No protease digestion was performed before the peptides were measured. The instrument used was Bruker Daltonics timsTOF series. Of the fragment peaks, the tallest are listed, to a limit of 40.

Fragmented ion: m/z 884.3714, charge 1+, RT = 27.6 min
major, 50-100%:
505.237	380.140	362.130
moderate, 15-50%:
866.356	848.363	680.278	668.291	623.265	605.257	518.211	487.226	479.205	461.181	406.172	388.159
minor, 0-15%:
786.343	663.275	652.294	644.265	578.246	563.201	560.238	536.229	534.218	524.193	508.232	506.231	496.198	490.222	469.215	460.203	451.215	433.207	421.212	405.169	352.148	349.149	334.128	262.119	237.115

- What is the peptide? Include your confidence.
  DTYVGSGW (very strong, 99%)

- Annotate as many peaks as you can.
  380.14 (b3+), 505.24 (y5+), 479.21 (b4+), 406.17 (y4+), 866.36 (parent-H2O+), 605.26 (b6-H2O+), 388.16 (y4-H2O+), 668.29 (y6+), 623.27 (b6+), 487.23 (y5-H2O+), 461.18 (b4-H2O+), 518.21 (b5-H2O+), 680.28 (b7+), 508.23 (a5+), 349.15 (y3+), 451.22 (a4+), 652.29 (a7+), 536.23 (b5+), 352.15 (a3+), 262.12 (y2+)

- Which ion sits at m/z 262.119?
  The peak at m/z 262.119 is the ion y2+, which here means the last 2 residues (GW), charge 1+.

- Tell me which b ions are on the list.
  b3, b4, b5, b6 and b7.

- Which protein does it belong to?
  Peptidyl-prolyl cis-trans isomerase FKBP10 (FKBP10, Q96AY3), residues 202 to 209.

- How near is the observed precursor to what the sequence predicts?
  Calculated m/z 884.3785 implies an error of -8.0 ppm.